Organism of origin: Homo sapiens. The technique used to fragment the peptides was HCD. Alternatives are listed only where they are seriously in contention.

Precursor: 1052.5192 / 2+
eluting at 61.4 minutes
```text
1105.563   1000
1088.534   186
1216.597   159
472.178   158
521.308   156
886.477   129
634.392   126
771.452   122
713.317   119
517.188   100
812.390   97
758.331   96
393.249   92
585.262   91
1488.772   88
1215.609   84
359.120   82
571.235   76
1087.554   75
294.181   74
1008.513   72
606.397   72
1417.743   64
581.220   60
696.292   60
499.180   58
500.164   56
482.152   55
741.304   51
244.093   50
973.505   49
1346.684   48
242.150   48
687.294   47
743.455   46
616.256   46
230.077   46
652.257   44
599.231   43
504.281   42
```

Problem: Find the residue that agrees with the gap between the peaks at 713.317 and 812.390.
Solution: The two peaks differ by 99.073; this matches valine (V), residue mass 99.068.

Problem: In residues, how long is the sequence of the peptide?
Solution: 20 residues.

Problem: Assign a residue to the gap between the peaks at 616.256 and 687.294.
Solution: They sit 71.038 apart, and that matches alanine (A) (residue mass 71.037).

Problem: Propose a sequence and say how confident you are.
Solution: GTDNEVAALQPPVVQLHDSN
Chance of being right: 99%

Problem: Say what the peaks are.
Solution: 1105.563 = y10, 1088.534 = y10-NH3, 1216.597 = y11-NH3, 472.178 = y4, 521.308 = internal-PPVVQ, 634.392 = internal-PPVVQL, 713.317 = y6, 517.188 = b5, 812.390 = y7, 758.331 = b8, 393.249 = internal-PPVV, 585.262 = y5, 1488.772 = y14, 1215.609 = y11-H2O, 359.120 = internal-DNE, 1087.554 = y10-H2O, 294.181 = internal-PPV, 1008.513 = y9, 1417.743 = y13, 696.292 = y6-NH3, 499.180 = b5-H2O, 500.164 = b5-NH3, 741.304 = b8-NH3, 244.093 = internal-NE, 242.150 = internal-LQ, 687.294 = b7, 616.256 = b6, 230.077 = internal-DN, 599.231 = b6-NH3

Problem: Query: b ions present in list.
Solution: b5, b6, b7 and b8.

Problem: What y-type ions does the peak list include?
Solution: y4, y5, y6, y7, y9, y10, y13 and y14.